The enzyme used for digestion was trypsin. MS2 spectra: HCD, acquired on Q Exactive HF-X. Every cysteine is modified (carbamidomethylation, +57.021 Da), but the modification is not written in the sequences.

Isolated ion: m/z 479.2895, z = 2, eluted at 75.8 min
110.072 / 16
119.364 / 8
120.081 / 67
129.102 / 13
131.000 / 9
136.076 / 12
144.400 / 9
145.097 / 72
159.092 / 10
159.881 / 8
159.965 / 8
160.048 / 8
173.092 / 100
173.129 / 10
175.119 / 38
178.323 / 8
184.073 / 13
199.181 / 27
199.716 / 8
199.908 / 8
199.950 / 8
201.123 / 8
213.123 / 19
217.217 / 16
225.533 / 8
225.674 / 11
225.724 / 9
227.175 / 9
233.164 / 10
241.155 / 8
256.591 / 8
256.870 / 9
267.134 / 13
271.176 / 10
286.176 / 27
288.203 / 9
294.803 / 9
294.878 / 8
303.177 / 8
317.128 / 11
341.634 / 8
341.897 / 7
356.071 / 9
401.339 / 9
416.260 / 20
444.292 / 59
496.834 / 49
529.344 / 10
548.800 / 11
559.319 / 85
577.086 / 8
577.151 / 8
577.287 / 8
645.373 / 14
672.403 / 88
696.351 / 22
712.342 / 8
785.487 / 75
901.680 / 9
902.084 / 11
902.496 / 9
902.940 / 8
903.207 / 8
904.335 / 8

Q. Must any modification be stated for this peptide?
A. No modifications to list.

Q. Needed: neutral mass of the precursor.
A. M = (m/z − 1.00728) × 2 = 956.564 Da.

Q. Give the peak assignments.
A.
* 145.097 = a_2
* 173.092 = b_2
* 175.119 = y_1
* 199.181 = internal LL-CO
* 227.175 = internal LL
* 271.176 = y_2-NH3
* 286.176 = b_3
* 288.203 = y_2
* 444.292 = y_4
* 559.319 = y_5
* 672.403 = y_6
* 785.487 = y_7

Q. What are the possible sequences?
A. TALLDGVLR
P(correct): 0.99
Close rivals: none found

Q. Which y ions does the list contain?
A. y1, y2, y4, y5, y6 and y7.